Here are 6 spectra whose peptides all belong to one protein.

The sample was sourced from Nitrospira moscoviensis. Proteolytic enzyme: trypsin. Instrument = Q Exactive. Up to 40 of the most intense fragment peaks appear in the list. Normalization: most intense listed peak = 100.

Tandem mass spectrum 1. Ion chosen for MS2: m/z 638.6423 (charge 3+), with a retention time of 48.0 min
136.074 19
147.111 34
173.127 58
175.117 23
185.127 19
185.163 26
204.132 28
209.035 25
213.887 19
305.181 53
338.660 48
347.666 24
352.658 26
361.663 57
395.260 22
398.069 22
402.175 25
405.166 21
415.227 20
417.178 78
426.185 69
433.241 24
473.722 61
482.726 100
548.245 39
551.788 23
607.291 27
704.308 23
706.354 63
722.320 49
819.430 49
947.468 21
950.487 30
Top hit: EDSRPHELMLC[Carbamidomethyl]LQTGK
Confidence: 99%
Identified fragments: 482.726 b8(2+) | 417.178 b7-H2O(2+) | 426.185 b7(2+) | 706.354 y6 | 473.722 b8-H2O(2+) | 361.663 b6(2+) | 305.181 y3 | 819.430 y7 | 722.320 b6 | 548.245 b9(2+) | 147.111 y1 | 950.487 y8 | 204.132 y2 | 352.658 b6-H2O(2+) | 433.241 y4 | 704.308 b6-H2O | 415.227 y4-H2O

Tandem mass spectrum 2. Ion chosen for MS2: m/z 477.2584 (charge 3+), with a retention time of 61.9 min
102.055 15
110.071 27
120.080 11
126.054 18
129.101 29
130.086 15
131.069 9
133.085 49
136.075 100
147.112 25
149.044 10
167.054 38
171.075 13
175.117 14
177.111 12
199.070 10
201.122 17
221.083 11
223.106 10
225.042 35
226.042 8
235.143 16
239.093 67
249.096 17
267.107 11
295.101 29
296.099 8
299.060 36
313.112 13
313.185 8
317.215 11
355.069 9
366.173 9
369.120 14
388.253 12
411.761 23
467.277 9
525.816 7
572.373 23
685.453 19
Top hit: ESYVEHLAIAGLK
Confidence: 99%
Identified fragments: 136.075 Imm-Y | 129.101 y1-H2O | 110.071 Imm-H | 147.112 y1 | 411.761 y8(2+) | 572.373 y6 | 685.453 y7 | 130.086 y1-NH3 | 102.055 a1 | 388.253 y4 | 317.215 y3 | 199.070 b2-H2O | 366.173 VEH internal | 467.277 y9-H2O(2+) | 313.185 AIAG internal | 525.816 y10(2+)

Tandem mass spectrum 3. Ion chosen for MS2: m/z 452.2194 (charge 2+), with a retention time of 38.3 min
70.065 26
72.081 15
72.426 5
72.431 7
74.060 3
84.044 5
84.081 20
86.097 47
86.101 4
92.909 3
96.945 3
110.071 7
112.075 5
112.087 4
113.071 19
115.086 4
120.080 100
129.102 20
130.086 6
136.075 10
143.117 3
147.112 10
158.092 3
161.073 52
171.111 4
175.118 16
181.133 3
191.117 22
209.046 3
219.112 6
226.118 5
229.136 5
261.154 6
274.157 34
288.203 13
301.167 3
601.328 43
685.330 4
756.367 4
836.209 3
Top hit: FAGYGFNK
Confidence: 98%
Identified fragments: 120.080 Imm-F | 191.117 a2 | 84.081 Imm-K-NH3 | 129.102 y1-H2O | 136.075 Imm-Y | 147.112 y1 | 261.154 y2 | 219.112 b2 | 130.086 y1-NH3 | 756.367 y7 | 685.330 y6

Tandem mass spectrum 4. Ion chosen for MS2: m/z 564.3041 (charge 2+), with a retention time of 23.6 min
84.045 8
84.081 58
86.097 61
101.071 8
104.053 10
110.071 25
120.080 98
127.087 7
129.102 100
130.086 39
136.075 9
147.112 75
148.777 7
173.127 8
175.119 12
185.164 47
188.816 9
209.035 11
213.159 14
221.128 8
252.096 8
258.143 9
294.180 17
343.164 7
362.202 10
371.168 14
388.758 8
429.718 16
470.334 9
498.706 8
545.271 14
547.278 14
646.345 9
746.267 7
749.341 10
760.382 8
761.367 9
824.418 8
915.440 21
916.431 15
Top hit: VLGPDVNASQK
Confidence: 99%
Identified fragments: 129.102 y1-H2O | 147.112 y1 | 86.097 Imm-L/I | 84.081 Imm-K-NH3 | 185.164 a2 | 130.086 y1-NH3 | 915.440 y9 | 429.718 y8(2+) | 213.159 b2 | 547.278 y5 | 362.202 y3 | 646.345 y6 | 761.367 y7 | 258.143 y2-NH3 | 84.045 Imm-Q-NH3 | 101.071 Imm-Q

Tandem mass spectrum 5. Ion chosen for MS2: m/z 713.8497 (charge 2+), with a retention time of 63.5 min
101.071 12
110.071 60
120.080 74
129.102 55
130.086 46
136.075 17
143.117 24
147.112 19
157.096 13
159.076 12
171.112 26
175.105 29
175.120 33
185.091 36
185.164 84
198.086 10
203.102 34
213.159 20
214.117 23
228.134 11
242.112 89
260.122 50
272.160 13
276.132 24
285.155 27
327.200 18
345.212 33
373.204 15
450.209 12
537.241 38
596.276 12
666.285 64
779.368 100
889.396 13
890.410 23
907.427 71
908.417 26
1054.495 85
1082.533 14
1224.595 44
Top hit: TTGLFQLESSGMR
Confidence: 99%
Identified fragments: 779.368 y7 | 242.112 b3-H2O | 1054.495 y9 | 120.080 Imm-F | 907.427 y8 | 666.285 y6 | 260.122 b3 | 1224.595 y11 | 537.241 y5 | 185.091 b2-H2O | 203.102 b2 | 175.120 y1 | 345.212 a4 | 175.105 a2 | 171.112 GL internal | 143.117 GL-CO internal | 276.132 FQ internal | 890.410 y8-NH3 | 373.204 b4 | 272.160 TGL internal | 101.071 Imm-Q | 159.076 TG internal | 450.209 y4

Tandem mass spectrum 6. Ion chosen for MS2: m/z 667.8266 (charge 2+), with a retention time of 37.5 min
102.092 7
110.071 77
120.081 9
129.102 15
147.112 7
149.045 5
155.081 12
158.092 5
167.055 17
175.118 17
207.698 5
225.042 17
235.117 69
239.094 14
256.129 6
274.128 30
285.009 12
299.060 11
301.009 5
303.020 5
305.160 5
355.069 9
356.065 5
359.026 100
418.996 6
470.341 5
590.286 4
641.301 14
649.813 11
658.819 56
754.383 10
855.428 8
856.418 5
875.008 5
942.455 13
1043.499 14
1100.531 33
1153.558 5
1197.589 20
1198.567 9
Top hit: HPGTSTISMTFR
Confidence: 99%
Identified fragments: 110.071 Imm-H | 235.117 b2 | 658.819 p-H2O(2+) | 1100.531 y10 | 274.128 b3-H2O | 1197.589 y11 | 175.118 y1 | 641.301 y5 | 1043.499 y9 | 942.455 y8 | 155.081 PG internal | 754.383 y6 | 120.081 Imm-F | 855.428 y7 | 256.129 PGT internal | 305.160 y2-NH3 | 158.092 y1-NH3 | 590.286 y11-H2O(2+)

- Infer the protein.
  DNA polymerase III subunit alpha (dnaE, A0A0K2GC83).

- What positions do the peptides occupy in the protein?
  EDSRPHELMLCLQTGK (216-231), ESYVEHLAIAGLK (298-310), TTGLFQLESSGMR (606-618), FAGYGFNK (745-752), VLGPDVNASQK (805-815), HPGTSTISMTFR (1102-1113).

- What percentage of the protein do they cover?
  covered=73; length=1153 residues; coverage=6%